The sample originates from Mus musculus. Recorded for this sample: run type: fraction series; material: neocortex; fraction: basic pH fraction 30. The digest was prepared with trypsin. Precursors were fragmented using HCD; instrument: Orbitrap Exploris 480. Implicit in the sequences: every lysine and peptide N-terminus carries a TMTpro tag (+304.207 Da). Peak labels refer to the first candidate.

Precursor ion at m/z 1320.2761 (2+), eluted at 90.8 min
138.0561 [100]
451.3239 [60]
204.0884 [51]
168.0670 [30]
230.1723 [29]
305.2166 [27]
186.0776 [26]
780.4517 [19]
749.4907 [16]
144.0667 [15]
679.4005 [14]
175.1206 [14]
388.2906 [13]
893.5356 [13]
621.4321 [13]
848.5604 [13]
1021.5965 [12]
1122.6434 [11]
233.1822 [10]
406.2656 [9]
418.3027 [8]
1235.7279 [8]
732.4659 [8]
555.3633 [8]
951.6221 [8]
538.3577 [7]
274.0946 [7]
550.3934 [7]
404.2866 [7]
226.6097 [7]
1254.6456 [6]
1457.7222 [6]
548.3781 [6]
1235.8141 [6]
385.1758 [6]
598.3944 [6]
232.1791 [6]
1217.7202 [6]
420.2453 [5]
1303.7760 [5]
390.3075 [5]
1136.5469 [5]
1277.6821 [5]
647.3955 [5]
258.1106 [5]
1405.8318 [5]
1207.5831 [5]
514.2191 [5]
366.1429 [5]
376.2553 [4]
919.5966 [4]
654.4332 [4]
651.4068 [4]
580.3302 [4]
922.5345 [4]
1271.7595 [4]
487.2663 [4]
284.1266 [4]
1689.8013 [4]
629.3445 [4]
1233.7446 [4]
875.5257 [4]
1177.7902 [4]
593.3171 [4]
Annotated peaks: intact tag at 305.22, b1+ at 406.27, y1+ at 451.32, y2+ at 550.39, b3+ at 580.33, y3+ at 621.43, a4+ at 651.41, b4+ at 679.40, y4-NH3+ at 732.47, y4+ at 749.49, b5+ at 780.45, y5+ at 848.56, b6-H2O+ at 875.53, b6+ at 893.54, y6+ at 919.60, b7+ at 1021.60, b8+ at 1122.64, b9-H2O+ at 1217.72, b9+ at 1235.73, y10+ at 1303.78
Ranking:
#1 TSSVTLQTITAQNAAVQAVK, 99%
Mods: only the fixed ones; Molecular formula: C102[13C]14H201N27[15N]4O37; Precursor error: +8.5 ppm; Share of listed intensity explained: 35%; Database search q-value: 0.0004; Protein match: MICOS complex subunit Mic60 (Immt, Q8CAQ8); Residues: 230-249; Protein's organism: Mus musculus; Residues whose order the peaks leave open: A11-A14